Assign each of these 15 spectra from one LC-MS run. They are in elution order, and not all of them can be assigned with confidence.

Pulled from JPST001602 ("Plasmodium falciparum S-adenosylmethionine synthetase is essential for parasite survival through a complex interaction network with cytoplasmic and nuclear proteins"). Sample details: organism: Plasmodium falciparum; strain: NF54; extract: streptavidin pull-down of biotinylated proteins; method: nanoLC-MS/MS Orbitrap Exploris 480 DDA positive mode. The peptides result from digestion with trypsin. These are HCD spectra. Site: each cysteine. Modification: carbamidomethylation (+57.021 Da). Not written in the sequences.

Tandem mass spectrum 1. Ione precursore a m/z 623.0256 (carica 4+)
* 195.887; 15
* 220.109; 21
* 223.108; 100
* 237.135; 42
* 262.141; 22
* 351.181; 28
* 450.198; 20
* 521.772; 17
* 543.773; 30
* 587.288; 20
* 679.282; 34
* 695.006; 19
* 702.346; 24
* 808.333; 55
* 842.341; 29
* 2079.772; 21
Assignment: VHNNVHISANSNDGTSYNN[Deamidated]GMDK
Confidence in the match: 80%
Could also be: VHNNVHISANSNDGTSYN[Deamidated]NGMDK 5%
Peak assignments (top candidate): 262.141 y2, 450.198 y4, 679.282 y6, 842.341 y7, 237.135 b2, 351.181 b3, 543.773 b10++, 587.288 b11++

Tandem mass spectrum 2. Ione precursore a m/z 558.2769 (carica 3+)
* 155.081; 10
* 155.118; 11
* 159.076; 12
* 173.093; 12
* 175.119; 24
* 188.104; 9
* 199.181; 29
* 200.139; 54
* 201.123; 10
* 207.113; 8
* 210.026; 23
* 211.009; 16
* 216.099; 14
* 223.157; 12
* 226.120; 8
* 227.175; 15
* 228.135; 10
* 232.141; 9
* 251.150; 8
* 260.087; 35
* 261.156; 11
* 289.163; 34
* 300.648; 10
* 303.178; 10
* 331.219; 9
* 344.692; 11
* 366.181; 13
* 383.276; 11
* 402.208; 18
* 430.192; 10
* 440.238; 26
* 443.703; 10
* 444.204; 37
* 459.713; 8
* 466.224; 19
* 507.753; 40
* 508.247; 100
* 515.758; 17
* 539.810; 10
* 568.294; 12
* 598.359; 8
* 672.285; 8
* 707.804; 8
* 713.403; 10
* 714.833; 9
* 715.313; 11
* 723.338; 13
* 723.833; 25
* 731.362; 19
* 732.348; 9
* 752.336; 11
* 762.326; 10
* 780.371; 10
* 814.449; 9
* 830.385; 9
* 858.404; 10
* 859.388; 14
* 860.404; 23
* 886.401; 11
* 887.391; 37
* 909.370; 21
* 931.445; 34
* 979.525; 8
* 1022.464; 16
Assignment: ILTNTDPN[Deamidated]DEVERR
Confidence in the match: 75%
Could also be: ILTN[Deamidated]TDPNDEVERR 20%
Peak assignments (top candidate): 175.119 y1, 331.219 y2, 344.692 y5++, 402.208 y6++, 459.713 y7++, 508.247 y8++, 723.833 y12++, 780.371 y13++, 227.175 b2, 714.833 y12-H2O++, 715.313 y12-NH3++, 199.181 a2

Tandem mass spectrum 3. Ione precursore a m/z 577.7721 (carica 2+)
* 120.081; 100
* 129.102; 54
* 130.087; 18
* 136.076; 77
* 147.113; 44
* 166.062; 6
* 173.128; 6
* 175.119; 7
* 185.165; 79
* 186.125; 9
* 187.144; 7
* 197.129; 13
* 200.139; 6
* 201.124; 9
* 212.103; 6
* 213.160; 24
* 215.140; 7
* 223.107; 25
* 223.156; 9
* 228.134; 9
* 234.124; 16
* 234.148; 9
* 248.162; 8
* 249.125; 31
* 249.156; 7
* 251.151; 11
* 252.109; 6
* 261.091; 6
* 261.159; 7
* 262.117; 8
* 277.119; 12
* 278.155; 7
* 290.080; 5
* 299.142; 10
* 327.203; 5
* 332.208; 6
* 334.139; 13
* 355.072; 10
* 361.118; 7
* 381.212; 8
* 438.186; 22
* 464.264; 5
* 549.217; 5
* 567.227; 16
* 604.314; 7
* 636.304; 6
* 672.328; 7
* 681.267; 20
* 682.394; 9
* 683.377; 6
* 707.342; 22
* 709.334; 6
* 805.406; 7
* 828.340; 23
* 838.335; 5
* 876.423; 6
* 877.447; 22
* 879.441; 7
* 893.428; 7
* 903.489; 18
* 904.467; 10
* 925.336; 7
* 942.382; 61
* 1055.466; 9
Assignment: VLNFNECMK
Confidence in the match: 99%
Peak assignments: 147.113 y1, 278.155 y2, 438.186 y3, 567.227 y4, 681.267 y5, 828.340 y6, 942.382 y7, 1055.466 y8, 213.160 b2, 327.203 b3, 129.102 y1-H2O, 130.087 y1-NH3, 549.217 y4-H2O, 185.165 a2, 200.139 int(LN-CO), 228.134 int(LN), 234.124 int(NF-CO), 262.117 int(NF), 290.080 int(EC), 120.081 immonium F

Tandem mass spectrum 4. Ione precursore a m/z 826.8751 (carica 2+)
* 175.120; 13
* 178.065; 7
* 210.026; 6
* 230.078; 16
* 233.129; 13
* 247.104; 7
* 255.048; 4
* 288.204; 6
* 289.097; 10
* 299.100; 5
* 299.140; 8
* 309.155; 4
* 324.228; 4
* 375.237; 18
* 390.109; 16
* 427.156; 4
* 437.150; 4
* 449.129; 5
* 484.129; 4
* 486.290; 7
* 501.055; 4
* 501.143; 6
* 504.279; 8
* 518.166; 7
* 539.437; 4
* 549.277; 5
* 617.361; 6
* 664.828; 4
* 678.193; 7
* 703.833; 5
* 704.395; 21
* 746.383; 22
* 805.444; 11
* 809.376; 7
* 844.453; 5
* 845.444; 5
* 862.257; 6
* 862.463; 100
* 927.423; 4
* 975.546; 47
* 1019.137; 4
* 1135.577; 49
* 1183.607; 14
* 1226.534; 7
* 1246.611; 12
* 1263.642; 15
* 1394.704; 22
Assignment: N[Deamidated]NCQCLGTSLESIR
Confidence in the match: 55%
Could also be: NN[Deamidated]CQCLGTSLESIR 40%
Peak assignments (top candidate): 175.120 y1, 288.204 y2, 375.237 y3, 504.279 y4, 617.361 y5, 704.395 y6, 805.444 y7, 862.463 y8, 975.546 y9, 1135.577 y10, 1263.642 y11, 230.078 b2, 390.109 b3, 518.166 b4, 678.193 b5, 844.453 y8-H2O, 845.444 y8-NH3, 1246.611 y11-NH3, 703.833 y12-NH3++, 501.143 b4-NH3, 289.097 int(CQ), 449.129 int(CQC)

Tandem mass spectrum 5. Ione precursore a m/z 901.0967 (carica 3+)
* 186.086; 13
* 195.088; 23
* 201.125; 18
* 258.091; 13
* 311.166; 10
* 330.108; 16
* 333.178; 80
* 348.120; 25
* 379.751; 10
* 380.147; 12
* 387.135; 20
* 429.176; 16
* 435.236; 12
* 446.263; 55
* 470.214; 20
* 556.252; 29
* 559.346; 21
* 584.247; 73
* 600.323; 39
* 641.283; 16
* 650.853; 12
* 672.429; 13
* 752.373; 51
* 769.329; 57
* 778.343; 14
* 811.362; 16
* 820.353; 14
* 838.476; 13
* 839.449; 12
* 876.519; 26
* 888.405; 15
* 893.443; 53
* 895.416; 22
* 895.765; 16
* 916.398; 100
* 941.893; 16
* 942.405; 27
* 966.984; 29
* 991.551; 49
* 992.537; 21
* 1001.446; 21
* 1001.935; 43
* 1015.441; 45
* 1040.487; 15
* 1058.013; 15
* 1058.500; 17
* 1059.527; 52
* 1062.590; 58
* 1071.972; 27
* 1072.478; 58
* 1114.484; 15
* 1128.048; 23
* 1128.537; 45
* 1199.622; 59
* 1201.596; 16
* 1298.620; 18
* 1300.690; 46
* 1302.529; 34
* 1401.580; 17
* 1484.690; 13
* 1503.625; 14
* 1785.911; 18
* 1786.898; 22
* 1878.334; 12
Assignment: YD[Dehydrated]SVHGQFPCEVTHADGFLLIGEK
Confidence in the match: 55%
Could also be: YDS[Dehydrated]VHGQFPCEVTHADGFLLIGEK 35%
Peak assignments (top candidate): 333.178 y3, 446.263 y4, 559.346 y5, 672.429 y6, 876.519 y8, 991.551 y9, 1062.590 y10, 600.323 y11++, 1300.690 y12, 650.853 y12++, 1785.911 y16, 893.443 y16++, 966.984 y17++, 1059.527 y19++, 1128.048 y20++, 348.120 b3, 584.247 b5, 769.329 b7, 916.398 b8, 1302.529 b11, 1401.580 b12, 820.353 b14++, 941.893 b17++, 1015.441 b18++, 1071.972 b19++, 330.108 b3-H2O, 429.176 b4-H2O, 811.362 b14-H2O++, 556.252 a5, 888.405 a8, 895.416 prec-NH3+++, 186.086 int(GQ), 195.088 int(HG), 201.125 int(VT), 258.091 int(PC), 387.135 int(PCE), 470.214 int(HGQF), 1072.478 b19++ M+1

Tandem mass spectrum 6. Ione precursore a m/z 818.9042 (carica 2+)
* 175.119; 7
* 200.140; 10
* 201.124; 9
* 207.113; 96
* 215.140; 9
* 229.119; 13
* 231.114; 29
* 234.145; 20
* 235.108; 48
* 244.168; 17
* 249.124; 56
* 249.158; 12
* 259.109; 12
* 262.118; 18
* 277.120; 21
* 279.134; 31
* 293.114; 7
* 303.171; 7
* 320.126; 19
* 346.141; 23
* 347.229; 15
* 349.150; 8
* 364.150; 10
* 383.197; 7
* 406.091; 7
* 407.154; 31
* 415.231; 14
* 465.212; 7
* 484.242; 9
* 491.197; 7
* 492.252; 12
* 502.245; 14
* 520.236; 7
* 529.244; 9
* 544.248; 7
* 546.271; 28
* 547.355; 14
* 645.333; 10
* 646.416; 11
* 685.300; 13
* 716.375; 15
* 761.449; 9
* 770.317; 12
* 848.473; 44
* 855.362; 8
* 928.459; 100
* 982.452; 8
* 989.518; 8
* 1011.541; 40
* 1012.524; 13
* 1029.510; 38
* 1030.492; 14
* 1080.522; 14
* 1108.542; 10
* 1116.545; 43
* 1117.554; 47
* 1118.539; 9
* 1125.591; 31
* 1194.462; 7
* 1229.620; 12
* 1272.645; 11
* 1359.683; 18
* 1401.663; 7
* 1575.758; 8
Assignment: EFSFNYSDVSLLSK picked at isotope +1
Confidence in the match: 99%
Peak assignments: 234.145 y2, 347.229 y3, 547.355 y5, 646.416 y6, 761.449 y7, 848.473 y8, 1011.541 y9, 1125.591 y10, 1272.645 y11, 1359.683 y12, 277.120 b2, 364.150 b3, 1108.542 y10-NH3, 259.109 b2-H2O, 346.141 b3-H2O, 770.317 b6-H2O, 249.124 a2, 349.150 int(SFN)

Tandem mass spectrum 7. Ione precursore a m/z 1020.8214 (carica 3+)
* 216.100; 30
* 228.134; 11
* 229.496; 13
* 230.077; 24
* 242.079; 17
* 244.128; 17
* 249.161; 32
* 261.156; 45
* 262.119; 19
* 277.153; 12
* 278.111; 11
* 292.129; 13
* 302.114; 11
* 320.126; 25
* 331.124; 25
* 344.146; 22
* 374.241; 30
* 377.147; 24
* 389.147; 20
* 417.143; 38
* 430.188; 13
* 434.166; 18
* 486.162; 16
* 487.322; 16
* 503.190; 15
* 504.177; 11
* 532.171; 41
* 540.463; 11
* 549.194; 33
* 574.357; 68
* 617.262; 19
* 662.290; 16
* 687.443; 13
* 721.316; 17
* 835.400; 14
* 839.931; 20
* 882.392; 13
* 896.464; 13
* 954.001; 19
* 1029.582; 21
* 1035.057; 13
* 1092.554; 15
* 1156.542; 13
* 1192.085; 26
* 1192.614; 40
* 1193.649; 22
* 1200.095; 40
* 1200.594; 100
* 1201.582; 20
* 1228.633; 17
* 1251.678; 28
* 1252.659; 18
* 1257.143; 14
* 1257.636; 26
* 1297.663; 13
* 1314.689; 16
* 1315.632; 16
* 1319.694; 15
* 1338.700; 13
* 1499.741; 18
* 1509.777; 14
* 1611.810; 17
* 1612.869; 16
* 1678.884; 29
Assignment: N[Deamidated]GFNDISENYNINDEKYNDLISLLNK
Confidence in the match: 90%
Peak assignments: 261.156 y2, 374.241 y3, 487.322 y4, 574.357 y5, 687.443 y6, 1029.582 y9, 1678.884 y14, 839.931 y14++, 896.464 y15++, 1200.095 y20++, 320.126 b3, 434.166 b4, 549.194 b5, 662.290 b6, 244.128 y2-NH3, 302.114 b3-H2O, 417.143 b4-NH3, 532.171 b5-NH3, 292.129 a3, 331.124 int(SEN), 377.147 int(FND), 1200.594 y20++ M+1

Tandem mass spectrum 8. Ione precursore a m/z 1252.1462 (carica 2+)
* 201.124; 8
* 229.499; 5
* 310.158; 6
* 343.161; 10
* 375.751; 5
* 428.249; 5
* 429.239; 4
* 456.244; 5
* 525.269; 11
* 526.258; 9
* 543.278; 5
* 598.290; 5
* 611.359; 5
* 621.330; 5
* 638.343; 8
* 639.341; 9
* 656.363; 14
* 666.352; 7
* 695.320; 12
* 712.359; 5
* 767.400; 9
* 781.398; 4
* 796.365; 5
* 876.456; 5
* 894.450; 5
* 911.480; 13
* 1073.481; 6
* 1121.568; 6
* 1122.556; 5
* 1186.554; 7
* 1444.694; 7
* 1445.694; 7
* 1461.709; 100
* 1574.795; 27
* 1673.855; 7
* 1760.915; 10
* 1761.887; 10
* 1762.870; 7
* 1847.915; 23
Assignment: SILDNISSVIPNEK[Biotin]TYNLEK
Confidence in the match: 90%
Peak assignments: 666.352 y5, 767.400 y6, 1121.568 y7, 1461.709 y10, 1574.795 y11, 1673.855 y12, 1760.915 y13, 1847.915 y14, 201.124 b2, 429.239 b4, 543.278 b5, 656.363 b6, 1444.694 y10-NH3, 525.269 b5-H2O, 526.258 b5-NH3, 638.343 b6-H2O, 639.341 b6-NH3, 911.480 b9-H2O, 343.161 int(LDN), 456.244 int(ILDN), 695.320 int(PNEK[Biotin]), 796.365 int(PNEK[Biotin]T), 1445.694 y10-NH3 M+1

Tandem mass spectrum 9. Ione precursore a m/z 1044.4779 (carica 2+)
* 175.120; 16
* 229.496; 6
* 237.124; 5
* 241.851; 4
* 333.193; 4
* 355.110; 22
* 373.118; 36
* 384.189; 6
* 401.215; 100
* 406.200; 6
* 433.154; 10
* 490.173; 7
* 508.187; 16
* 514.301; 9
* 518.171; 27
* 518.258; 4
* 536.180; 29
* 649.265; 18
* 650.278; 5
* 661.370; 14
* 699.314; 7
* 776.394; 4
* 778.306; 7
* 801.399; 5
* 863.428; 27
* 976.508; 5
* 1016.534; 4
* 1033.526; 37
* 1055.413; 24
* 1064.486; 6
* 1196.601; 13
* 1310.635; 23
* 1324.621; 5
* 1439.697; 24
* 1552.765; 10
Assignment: CQ[Ammonia-loss]TYLENYGISDFIPER
Confidence in the match: 75%
Could also be: another sequence or form 25%
Peak assignments: 175.120 y1, 401.215 y3, 514.301 y4, 661.370 y5, 776.394 y6, 863.428 y7, 976.508 y8, 1033.526 y9, 1196.601 y10, 1310.635 y11, 1439.697 y12, 1552.765 y13, 373.118 b3, 536.180 b4, 649.265 b5, 778.306 b6, 1055.413 b8, 384.189 y3-NH3, 355.110 b3-H2O, 518.171 b4-H2O, 508.187 a4, 406.200 int(YLE)

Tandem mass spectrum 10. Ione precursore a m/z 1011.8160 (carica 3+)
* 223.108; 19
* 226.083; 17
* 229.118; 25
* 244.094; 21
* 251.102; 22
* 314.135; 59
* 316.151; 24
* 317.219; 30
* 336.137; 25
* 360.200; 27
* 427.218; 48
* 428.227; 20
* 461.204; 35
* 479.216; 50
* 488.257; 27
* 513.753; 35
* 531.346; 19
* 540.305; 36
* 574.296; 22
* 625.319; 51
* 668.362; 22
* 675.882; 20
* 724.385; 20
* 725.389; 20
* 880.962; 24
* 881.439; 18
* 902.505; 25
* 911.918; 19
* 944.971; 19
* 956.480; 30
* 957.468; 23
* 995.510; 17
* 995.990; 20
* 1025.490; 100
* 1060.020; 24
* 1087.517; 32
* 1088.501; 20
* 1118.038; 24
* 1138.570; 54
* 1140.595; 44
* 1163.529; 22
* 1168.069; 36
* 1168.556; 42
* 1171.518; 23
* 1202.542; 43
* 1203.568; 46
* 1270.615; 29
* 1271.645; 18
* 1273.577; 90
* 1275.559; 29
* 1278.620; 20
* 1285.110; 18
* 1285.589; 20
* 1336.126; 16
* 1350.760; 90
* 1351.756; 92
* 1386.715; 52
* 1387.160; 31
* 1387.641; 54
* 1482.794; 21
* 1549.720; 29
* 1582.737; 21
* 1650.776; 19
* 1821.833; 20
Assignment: YSIDLVYDELGNTYIADMTMVHQANR picked at isotope +1
Confidence in the match: 98%
Peak assignments: 360.200 y3, 488.257 y4, 625.319 y5, 724.385 y6, 956.480 y8, 1087.517 y9, 1202.542 y10, 1273.577 y11, 1549.720 y13, 1650.776 y14, 1821.833 y16, 1171.518 y20++, 251.102 b2, 479.216 b4, 461.204 b4-H2O, 574.296 b5-H2O, 223.108 a2, 316.151 int(SID), 725.389 y6 M+1

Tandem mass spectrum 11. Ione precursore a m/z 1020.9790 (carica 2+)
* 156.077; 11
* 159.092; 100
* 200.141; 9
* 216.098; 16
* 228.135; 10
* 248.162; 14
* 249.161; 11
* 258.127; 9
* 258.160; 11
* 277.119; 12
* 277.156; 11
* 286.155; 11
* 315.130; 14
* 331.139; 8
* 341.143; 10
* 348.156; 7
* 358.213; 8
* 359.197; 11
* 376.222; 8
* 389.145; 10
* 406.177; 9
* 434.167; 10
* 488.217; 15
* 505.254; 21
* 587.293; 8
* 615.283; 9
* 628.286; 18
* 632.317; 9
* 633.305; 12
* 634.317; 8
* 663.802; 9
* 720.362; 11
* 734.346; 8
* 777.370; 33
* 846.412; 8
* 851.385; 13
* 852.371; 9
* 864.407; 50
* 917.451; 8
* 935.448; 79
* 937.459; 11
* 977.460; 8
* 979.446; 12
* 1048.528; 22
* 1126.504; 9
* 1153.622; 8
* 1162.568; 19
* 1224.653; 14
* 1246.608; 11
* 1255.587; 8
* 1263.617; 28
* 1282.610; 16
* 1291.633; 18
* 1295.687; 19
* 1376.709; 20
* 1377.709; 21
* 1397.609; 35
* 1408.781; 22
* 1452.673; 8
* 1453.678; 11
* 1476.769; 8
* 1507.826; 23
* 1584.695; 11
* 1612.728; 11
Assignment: EGGAICGISSLDSFFLTEH picked at isotope +1
Confidence in the match: 60%
Could also be: another sequence or form 40%
Peak assignments: 156.077 y1, 1282.610 y11, 1612.728 y14, 315.130 b4, 216.098 a3

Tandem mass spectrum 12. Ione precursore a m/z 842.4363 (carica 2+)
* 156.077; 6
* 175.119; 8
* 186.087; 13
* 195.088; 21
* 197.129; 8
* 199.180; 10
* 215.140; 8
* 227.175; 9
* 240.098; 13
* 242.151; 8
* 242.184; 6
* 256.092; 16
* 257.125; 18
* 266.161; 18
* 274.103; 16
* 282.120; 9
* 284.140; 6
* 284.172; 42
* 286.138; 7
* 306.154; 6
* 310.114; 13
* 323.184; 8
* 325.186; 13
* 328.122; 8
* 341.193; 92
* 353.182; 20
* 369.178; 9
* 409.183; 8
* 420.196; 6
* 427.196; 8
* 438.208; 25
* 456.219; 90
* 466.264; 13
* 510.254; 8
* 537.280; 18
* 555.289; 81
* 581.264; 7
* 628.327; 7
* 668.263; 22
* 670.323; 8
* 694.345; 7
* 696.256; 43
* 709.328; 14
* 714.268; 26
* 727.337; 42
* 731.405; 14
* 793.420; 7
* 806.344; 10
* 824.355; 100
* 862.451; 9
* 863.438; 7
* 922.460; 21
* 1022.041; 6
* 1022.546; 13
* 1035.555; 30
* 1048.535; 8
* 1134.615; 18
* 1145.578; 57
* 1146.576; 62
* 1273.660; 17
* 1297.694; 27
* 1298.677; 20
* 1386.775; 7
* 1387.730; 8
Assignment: N[Deamidated]GTIYVLEVIYNER
Confidence in the match: 85%
Could also be: another sequence or form 15%
Peak assignments: 175.119 y1, 581.264 y4, 694.345 y5, 793.420 y6, 922.460 y7, 1035.555 y8, 1134.615 y9, 1297.694 y10, 274.103 b3, 256.092 b3-H2O, 369.178 b4-H2O

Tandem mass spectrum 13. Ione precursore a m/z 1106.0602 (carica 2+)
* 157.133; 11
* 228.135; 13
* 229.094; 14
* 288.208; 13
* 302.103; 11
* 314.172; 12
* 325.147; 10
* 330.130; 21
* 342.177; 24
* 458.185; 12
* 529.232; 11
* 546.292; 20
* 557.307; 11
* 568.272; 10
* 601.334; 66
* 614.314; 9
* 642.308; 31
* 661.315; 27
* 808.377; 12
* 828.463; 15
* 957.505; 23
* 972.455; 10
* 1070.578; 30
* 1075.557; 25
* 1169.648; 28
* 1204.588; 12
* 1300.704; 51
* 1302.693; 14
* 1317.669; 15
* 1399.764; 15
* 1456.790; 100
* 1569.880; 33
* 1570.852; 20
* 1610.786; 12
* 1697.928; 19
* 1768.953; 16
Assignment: INNLFEYIEGPLFN[Deamidated]GLNDK
Confidence in the match: 90%
Peak assignments: 546.292 y5, 661.315 y6, 808.377 y7, 1075.557 y10, 1204.588 y11, 1317.669 y12, 228.135 b2, 342.177 b3, 325.147 b3-NH3

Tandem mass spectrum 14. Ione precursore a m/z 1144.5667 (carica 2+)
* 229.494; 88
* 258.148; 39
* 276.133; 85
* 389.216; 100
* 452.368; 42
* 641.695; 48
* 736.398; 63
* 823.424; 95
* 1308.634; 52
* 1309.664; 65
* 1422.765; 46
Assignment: AFGVSEEFIENEISSFIANGK
Confidence in the match: 90%
Peak assignments: 389.216 y4, 736.398 y7, 823.424 y8, 1308.634 y12, 276.133 b3

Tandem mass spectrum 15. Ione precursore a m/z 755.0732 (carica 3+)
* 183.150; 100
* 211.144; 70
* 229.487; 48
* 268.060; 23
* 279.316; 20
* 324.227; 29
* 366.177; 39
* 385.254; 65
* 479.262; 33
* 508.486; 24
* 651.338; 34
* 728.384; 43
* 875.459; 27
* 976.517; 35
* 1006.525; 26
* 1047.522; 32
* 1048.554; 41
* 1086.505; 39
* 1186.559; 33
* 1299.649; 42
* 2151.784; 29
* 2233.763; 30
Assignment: N[Deamidated]HIISTPLEPLATFLDDPLR
Confidence in the match: 85%
Could also be: another sequence or form 15%
Peak assignments: 385.254 y3, 728.384 y6, 875.459 y7, 976.517 y8, 366.177 b3, 479.262 b4, 1006.525 b9